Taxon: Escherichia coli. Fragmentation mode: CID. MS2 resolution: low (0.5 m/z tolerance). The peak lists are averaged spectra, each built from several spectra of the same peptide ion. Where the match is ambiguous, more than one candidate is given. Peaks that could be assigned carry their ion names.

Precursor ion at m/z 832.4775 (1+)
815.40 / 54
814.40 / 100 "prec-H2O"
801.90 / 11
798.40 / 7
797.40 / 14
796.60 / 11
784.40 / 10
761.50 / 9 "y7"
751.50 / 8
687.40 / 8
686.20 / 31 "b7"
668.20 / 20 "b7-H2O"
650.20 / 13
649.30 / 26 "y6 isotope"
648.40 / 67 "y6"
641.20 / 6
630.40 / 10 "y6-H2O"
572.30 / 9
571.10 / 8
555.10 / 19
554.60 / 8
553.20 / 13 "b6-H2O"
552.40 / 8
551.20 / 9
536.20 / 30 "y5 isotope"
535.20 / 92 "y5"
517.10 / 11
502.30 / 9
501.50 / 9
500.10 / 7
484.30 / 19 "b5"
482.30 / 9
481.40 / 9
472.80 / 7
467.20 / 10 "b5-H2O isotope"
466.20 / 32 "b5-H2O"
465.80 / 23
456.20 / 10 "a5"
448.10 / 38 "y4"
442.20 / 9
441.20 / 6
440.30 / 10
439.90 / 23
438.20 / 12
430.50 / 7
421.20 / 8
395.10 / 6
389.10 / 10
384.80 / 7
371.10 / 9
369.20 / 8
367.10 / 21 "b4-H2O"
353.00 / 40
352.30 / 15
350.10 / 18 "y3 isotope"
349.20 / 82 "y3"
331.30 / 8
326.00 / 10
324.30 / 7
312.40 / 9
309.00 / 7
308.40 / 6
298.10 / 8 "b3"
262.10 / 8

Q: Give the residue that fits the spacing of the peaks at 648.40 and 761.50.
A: Gap 113.10: leucine or isoleucine (L/I), residue mass 113.08.

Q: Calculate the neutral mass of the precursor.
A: 831.470 Da [(m/z − 1.00728) × 1].

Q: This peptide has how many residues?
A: Its length is 8 residues.

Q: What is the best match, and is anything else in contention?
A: ALLSVSDK - secure

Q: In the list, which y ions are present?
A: y3, y4, y5, y6 and y7.